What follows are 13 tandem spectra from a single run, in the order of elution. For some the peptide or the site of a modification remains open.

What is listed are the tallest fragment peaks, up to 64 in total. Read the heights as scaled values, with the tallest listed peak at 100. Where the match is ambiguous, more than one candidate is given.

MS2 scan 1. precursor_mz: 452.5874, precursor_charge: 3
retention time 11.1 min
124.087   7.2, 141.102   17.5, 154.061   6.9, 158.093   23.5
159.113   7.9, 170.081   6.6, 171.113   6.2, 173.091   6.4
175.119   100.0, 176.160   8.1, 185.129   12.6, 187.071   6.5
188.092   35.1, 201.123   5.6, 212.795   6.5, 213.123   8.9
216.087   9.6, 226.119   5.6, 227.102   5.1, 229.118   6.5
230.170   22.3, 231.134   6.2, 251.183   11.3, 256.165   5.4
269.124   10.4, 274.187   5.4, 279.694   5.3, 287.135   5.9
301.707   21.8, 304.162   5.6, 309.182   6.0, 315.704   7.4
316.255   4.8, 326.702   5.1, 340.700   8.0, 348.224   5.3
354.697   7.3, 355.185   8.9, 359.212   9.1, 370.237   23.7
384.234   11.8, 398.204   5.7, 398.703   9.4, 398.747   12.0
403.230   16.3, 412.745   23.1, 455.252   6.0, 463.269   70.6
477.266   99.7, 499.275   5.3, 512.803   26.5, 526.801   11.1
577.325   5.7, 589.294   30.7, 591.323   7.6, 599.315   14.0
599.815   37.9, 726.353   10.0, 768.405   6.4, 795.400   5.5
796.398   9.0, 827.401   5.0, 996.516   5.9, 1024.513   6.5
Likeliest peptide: unidentified
Measured neutral mass: 1354.740 Da

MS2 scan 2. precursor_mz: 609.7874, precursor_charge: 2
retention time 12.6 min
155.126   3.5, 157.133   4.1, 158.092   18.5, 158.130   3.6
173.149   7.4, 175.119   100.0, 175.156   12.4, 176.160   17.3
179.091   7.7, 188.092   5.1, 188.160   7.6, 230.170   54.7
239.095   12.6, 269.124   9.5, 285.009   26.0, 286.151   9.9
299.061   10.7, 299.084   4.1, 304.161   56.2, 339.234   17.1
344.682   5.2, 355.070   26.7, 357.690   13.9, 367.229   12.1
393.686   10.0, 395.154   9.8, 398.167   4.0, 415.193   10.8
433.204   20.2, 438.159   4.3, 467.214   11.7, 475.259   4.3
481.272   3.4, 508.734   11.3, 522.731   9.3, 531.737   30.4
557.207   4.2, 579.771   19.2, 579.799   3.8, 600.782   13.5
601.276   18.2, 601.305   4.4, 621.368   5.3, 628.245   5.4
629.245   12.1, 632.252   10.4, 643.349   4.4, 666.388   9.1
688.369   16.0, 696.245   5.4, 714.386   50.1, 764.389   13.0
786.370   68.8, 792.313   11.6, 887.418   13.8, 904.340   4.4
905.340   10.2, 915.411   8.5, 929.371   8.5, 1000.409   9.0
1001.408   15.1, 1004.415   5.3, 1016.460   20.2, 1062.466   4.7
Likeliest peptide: (+229.16)-HGGPADEER with a sodium ion in place of a proton (+21.982 Da) (unlocalised)
Assignment confidence: 90%
Measured neutral mass: 1217.560 Da
Matched peaks:
y1 175.119
b6 786.370
y2 304.161
tag ion 230.170
y3 433.204
y1-NH3 158.092
parent-NH3²⁺ 601.276
a1 339.234
a7 887.418
parent-H2O²⁺ 600.782
b1 367.229
y3-H2O 415.193
b6²⁺ 393.686
y2-H2O 286.151
b8²⁺ 522.731
b7 915.411
y7²⁺ 398.167
b3 481.272

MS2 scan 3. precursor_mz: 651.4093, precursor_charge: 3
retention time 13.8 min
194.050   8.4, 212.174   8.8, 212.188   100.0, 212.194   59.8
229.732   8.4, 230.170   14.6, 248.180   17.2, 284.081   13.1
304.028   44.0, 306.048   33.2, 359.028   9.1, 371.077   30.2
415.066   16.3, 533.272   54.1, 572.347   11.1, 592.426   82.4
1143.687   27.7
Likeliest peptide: unassigned
Measured neutral mass: 1951.206 Da

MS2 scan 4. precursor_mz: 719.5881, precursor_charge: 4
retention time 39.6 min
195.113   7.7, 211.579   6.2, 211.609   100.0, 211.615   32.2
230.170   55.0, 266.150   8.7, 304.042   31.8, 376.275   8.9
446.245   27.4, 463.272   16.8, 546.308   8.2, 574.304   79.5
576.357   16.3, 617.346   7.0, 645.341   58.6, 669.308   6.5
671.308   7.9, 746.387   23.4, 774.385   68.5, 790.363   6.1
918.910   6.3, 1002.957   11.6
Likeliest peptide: (+229.16)-SEQAEPPAAADTHEAGDQNEAEK(+229.16) + a sodium ion in place of a proton (+21.982 Da) (site open)
Assignment confidence: 40%
Measured neutral mass: 2874.323 Da
Matched peaks:
b3 574.304
b5 774.385
b4 645.341
tag ion 230.170
b2 446.245
a5 746.387
y3 576.357
y17²⁺ 1002.957
y1 376.275
PPA internal 266.150
a3 546.308
y10²⁺ 671.308
PP internal 195.113
a4 617.346
y15²⁺ 918.910
y12²⁺ 790.363

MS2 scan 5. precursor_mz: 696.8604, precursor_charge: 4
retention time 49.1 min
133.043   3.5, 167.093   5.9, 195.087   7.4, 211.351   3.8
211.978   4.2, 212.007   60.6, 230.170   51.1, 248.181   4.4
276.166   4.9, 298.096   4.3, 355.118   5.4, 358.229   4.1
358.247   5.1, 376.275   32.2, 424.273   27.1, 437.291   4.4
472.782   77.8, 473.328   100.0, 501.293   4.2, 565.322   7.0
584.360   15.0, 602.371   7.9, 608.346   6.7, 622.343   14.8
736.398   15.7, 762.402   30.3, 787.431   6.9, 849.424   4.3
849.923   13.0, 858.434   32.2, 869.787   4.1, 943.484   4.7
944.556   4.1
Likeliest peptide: (+229.16)-QK(+229.16)NN(+0.98)GQNLDEDLGHC(+57.02)EPK(+229.16)
Assignment confidence: 95%
Mods: a TMT 6/10/11-plex tag on the N-terminus, a TMT 6/10/11-plex tag on K2, deamidation on N4, carbamidomethylation on C15 and a TMT 6/10/11-plex tag on K18 | Chemical formula: C108[13C]12H193N30[15N]3O40S | Measured neutral mass: 2783.412 Da | Order not fixed by the main ion series: N3-N4, L8-D9, E10-D11, L12-G13
Matched peaks:
y2 473.328
b4²⁺ 472.782
tag ion 230.170
b11²⁺ 858.434
y1 376.275
y4 762.402
b9²⁺ 736.398
y3-H2O 584.360
b7²⁺ 622.343
b11-NH3²⁺ 849.923
y3 602.371
GH internal 195.087
b6²⁺ 565.322
GH-CO internal 167.093
GHC(+57.02) internal 355.118
b2²⁺ 358.247
b13²⁺ 943.484
b11-H2O²⁺ 849.424
HC(+57.02) internal 298.096
b5²⁺ 501.293
b1 358.229
b4 944.556
immonium C(cam) 133.043

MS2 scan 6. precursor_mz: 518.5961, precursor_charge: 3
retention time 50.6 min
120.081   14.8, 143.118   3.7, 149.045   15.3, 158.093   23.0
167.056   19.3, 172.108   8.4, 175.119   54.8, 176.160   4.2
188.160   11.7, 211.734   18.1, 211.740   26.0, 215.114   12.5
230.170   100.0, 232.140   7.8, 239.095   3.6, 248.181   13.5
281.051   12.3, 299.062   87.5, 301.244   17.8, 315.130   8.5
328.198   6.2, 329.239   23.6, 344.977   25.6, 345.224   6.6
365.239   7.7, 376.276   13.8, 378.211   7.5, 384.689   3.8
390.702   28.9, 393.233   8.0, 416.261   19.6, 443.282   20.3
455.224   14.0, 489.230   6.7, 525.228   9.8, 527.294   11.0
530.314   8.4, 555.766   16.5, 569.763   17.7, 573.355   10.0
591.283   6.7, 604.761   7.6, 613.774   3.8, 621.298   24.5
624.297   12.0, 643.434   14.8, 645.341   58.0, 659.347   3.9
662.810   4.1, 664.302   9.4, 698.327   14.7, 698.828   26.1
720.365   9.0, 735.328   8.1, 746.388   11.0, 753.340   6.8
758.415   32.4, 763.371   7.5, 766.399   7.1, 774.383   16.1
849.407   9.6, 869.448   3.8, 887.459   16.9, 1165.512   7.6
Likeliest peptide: (+229.16)-VNSDEVGGEALGR with a sodium ion in place of a proton (+21.982 Da); the site is not settled
Assignment confidence: 90%
Measured neutral mass: 1552.766 Da
Matched peaks:
tag ion 230.170
b4 645.341
y1 175.119
y8 758.415
b1 329.239
y1-NH3 158.093
b2 443.282
y4 416.261
a1 301.244
y9²⁺ 455.224
y2-NH3 215.114
y5-H2O 527.294
GGEA internal 315.130
b3 530.314
y2 232.140
y12-NH3²⁺ 604.761
y3 345.224
y3-NH3 328.198
y7 659.347

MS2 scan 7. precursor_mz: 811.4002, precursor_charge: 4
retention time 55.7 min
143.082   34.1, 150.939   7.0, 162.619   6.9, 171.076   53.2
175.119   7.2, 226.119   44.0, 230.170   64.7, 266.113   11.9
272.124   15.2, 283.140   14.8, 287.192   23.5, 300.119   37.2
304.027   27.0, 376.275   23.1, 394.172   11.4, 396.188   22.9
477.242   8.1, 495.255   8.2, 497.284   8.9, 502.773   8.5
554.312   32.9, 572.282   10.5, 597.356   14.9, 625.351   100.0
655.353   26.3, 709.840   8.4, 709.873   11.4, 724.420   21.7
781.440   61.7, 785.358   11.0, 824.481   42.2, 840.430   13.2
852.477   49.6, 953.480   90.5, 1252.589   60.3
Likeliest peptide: (+229.16)-GPP(+15.99)GAVGAP(+15.99)GPQGFQGPAGEP(+15.99)GEP(+15.99)GQTGPAGPR
Assignment confidence: 30%
Measured neutral mass: 3241.572 Da
Matched peaks:
b5 625.351
y10 953.480
tag ion 230.170
b7 781.440
y13 1252.589
P(+15.99)G internal 171.076
b8 852.477
PQ internal 226.119
a8 824.481
GEP(+15.99) internal 300.119
P(+15.99)G-CO internal 143.082
b4 554.312
y7 655.353
b1 287.192
P(+15.99)GPQ internal 396.188
b6 724.420
a5 597.356
GPQ internal 283.140
y9 840.430
PP(+15.99)GAVG internal 495.255
y10²⁺ 477.242
y1 175.119

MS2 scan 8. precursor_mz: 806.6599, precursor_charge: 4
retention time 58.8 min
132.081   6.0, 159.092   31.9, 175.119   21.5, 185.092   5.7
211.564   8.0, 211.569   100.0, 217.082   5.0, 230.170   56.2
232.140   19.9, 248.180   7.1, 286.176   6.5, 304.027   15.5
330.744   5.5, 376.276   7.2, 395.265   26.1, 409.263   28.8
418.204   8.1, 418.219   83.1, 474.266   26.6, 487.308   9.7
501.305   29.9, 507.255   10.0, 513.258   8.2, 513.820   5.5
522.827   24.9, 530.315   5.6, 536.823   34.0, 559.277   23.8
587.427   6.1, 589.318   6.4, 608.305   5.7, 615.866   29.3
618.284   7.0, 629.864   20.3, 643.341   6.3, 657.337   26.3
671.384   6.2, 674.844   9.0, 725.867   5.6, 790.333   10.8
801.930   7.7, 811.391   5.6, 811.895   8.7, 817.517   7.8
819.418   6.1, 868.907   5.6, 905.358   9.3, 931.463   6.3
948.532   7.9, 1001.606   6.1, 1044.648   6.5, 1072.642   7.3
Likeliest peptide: (+229.16)-K(+229.16)TEPSAWTQDTGDTNAN(+0.98)GK(+229.16)DWGR
Assignment confidence: 95%
Mods: a TMT 6/10/11-plex tag on the N-terminus, a TMT 6/10/11-plex tag on K1, deamidation on N17 and a TMT 6/10/11-plex tag on K19 | Chemical formula: C130[13C]12H218N35[15N]3O47 | Measured neutral mass: 3222.610 Da | Order not fixed by the main ion series: T2-E3, P4-S5, T8-Q9, T11-D13, T14-N17, G18-D20
Matched peaks:
y3 418.219
tag ion 230.170
b6²⁺ 536.823
immonium W 159.092
b5²⁺ 501.305
b3²⁺ 409.263
y6²⁺ 474.266
y1 175.119
b7²⁺ 629.864
y2 232.140
y10²⁺ 674.844
y13²⁺ iso1 811.895
b3 817.517
b10²⁺ 801.930
b6 1072.642
a6 1044.648
b8-H2O²⁺ 671.384
b5 1001.606
b1 587.427
PS internal 185.092
N(+0.98)GK(+229.16) internal 530.315
y14²⁺ 868.907
y13²⁺ 811.391
DT internal 217.082

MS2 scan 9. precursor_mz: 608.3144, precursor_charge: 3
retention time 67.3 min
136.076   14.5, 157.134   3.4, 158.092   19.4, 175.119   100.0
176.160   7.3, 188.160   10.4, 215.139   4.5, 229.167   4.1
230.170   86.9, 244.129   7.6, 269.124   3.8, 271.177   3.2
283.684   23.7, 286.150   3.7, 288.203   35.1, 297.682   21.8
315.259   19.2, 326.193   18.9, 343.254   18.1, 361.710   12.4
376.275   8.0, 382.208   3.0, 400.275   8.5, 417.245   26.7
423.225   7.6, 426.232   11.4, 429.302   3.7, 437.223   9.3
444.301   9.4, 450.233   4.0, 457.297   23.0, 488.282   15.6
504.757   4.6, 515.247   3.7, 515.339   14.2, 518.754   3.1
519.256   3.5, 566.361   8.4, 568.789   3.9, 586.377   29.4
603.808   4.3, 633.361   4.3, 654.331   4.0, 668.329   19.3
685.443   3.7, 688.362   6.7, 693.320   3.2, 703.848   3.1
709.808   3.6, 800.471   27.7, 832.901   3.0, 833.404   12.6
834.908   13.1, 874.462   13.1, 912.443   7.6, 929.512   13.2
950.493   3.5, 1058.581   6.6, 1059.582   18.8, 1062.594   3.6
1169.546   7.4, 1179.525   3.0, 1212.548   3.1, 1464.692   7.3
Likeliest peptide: (+229.16)-IGGHGAEYVAEALER with a sodium ion in place of a proton (+21.982 Da) (unlocalised)
Assignment confidence: 90%
Measured neutral mass: 1821.921 Da
Matched peaks:
y1 175.119
tag ion 230.170
y3 417.245
b3 457.297
b4²⁺ 297.682
y1-NH3 158.092
b11²⁺ 668.329
a1 315.259
b5²⁺ 326.193
b1 343.254
y4 488.282
immonium Y 136.076
b6²⁺ 361.710
b7²⁺ 437.223
b2 400.275
y6 688.362
b10²⁺ 603.808
b5-H2O 633.361
a3 429.302
y2-H2O 286.150
b8²⁺ iso1 519.256
y8 950.493
b12²⁺ 703.848
y11-NH3 1212.548
b8²⁺ 518.754

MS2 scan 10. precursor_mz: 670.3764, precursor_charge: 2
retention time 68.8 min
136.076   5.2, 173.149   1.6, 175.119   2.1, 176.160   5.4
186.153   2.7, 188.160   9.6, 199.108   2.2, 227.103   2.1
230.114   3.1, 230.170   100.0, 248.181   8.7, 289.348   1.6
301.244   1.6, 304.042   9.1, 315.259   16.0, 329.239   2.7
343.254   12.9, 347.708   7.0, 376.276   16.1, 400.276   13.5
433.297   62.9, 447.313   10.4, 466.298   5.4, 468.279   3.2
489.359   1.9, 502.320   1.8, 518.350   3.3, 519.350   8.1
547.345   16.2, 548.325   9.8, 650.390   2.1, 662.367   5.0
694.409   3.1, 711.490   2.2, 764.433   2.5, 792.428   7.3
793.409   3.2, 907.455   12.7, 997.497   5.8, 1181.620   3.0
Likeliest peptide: (+229.16)-IGFMNN(+0.98)GK(+229.16)
Assignment confidence: 99%
Mods: a TMT 6/10/11-plex tag on the N-terminus, deamidation on N6 and a TMT 6/10/11-plex tag on K8 | Chemical formula: C54[13C]8H100N12[15N]2O16S | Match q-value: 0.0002 | Measured neutral mass: 1338.738 Da | Order not fixed by the main ion series: none
Matched peaks:
tag ion 230.170
y2 433.297
b3 547.345
y1 376.276
a1 315.259
b2 400.276
b1 343.254
b6 907.455
y3 548.325
a3 519.350
b5 792.428
y7 997.497
y4 662.367
y5 793.409
a5 764.433

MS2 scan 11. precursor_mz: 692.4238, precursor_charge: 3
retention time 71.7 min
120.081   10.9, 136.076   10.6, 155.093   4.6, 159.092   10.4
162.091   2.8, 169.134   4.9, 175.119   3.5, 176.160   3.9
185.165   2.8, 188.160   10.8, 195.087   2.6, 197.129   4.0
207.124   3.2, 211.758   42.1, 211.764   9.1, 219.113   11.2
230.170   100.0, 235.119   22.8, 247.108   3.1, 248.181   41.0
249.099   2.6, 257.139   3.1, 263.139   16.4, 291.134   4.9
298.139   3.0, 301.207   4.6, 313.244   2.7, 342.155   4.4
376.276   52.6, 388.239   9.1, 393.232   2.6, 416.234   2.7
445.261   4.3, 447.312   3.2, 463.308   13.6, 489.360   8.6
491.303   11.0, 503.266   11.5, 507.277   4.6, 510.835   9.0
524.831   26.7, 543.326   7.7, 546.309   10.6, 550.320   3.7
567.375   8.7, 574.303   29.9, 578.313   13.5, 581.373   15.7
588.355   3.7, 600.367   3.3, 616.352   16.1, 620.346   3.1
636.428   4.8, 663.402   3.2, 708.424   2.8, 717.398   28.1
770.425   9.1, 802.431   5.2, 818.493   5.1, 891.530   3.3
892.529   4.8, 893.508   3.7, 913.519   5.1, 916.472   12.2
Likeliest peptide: (+229.16)-YNALK(+229.16)IPVPEDK(+229.16) picked at isotope +1
Assignment confidence: 99%
Mods: a TMT 6/10/11-plex tag on the N-terminus, a TMT 6/10/11-plex tag on K5 and a TMT 6/10/11-plex tag on K12 | Chemical formula: C88[13C]12H163N18[15N]3O25 | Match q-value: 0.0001 | Measured neutral mass: 2074.250 Da (M+1 peak) | Order not fixed by the main ion series: L4-K5, P7-V8
Matched peaks:
tag ion 230.170
y1 376.276
y4 717.398
b5²⁺ 524.831
b6²⁺ 581.373
b3 578.313
y2 491.303
immonium Y 136.076
y6 913.519
b2 507.277
a3 550.320
y3 620.346
b1 393.232

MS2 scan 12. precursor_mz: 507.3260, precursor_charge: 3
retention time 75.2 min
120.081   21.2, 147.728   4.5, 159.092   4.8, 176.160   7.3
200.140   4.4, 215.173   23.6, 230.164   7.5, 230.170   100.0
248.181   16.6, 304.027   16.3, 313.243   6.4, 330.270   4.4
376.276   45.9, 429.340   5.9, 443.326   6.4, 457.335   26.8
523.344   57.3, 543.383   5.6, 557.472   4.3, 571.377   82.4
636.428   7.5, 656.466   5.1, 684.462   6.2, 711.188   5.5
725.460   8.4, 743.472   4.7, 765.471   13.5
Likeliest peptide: K(+229.16)VNLAELFK(+229.16)
Assignment confidence: 95%
Other candidates: (+229.16)-KVNLAELFK(+229.16) (5%)
Mods: a TMT 6/10/11-plex tag on K1 and a TMT 6/10/11-plex tag on K9 | Chemical formula: C66[13C]8H124N14[15N]2O17 | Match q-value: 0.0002 | Measured neutral mass: 1518.956 Da | Order not fixed by the main ion series: K1-V2
Matched peaks under the best match:
tag ion 230.170
b3 571.377
y2 523.344
y1 376.276
b2 457.335
immonium F 120.081
y4 765.471
y3 636.428
b4 684.462
a2 429.340
a3 543.383
a4 656.466
a1 330.270

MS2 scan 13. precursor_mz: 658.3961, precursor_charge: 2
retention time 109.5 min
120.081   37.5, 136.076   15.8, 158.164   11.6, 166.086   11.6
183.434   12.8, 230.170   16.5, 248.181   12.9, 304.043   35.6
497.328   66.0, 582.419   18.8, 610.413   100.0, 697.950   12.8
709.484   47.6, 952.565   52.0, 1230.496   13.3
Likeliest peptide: (+229.16)-GPLLVQDVVF
Assignment confidence: 99%
Mods: a TMT 6/10/11-plex tag on the N-terminus | Chemical formula: C60[13C]4H103N12[15N]O16 | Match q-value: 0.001 | Measured neutral mass: 1314.778 Da | Order not fixed by the main ion series: G1-L3, Q6-D7
Matched peaks:
b4 610.413
b3 497.328
b7 952.565
b5 709.484
immonium F 120.081
a4 582.419
tag ion 230.170
y1 166.086

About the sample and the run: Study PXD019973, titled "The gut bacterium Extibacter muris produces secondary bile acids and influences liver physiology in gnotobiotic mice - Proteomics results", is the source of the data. Derived from Mus musculus. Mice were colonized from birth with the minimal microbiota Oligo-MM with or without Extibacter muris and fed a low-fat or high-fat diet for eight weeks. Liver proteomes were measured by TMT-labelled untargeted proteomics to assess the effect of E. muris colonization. Proteins were cut into peptides with trypsin. Mass spectrometer used: Q Exactive HF.